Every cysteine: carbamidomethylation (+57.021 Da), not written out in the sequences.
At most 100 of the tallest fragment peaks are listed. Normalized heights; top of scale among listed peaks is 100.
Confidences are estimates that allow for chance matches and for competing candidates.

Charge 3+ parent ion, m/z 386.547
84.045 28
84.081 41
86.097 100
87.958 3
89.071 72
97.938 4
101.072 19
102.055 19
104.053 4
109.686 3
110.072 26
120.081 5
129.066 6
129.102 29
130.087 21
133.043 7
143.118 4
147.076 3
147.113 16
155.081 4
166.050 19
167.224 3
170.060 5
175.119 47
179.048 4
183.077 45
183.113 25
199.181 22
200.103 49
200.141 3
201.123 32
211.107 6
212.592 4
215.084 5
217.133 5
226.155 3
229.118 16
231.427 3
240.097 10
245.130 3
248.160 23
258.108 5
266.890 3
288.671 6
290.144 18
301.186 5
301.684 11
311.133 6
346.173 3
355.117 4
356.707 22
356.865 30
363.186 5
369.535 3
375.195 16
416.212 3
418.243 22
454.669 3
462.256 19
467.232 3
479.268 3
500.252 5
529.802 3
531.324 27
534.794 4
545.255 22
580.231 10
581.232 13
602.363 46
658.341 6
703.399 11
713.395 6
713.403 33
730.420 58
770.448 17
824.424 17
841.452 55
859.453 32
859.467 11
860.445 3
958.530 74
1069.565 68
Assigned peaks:
imm(L/I)	86.097
y8	958.530
y9-17	1069.565
y6	730.420
y7-18	841.452
b2	200.103
y1	175.119
y5	602.363
b2-17	183.077
imm(K-17)	84.081
VE-28 internal	201.123
imm(E-18)	84.045
y4	531.324
y6-18^2	356.707
y3	418.243
imm(E)	102.055
imm(Q)	101.072
y2	290.144
VE internal	229.118
y7	859.467
y5^2	301.684
EQ-18 internal	240.097
y6-17	713.395
VE-18 internal	211.107
EQ internal	258.108
y9-18^2	534.794
Likeliest peptide: AQVEQALKDR 0.99
Mods: none
Formula: C48H84N16O17
Calculated mass: 1156.6200 Da
Matched intensity: 58%
Bonds covered: 8 of 9
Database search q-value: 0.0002
Protein: MACPF domain-containing protein (NEMVEDRAFT_v1g196263, A7RF41)
Protein positions: 473-482
Species: Nematostella vectensis
Neutral mass: 1156.619 Da
Stretches of unproven order: A1-Q2

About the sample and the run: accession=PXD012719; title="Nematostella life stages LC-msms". The origin of the sample is Nematostella vectensis. Protease used: trypsin. MS used: Q Exactive. The software merged each recognised isotope cluster into one peak at charge 1.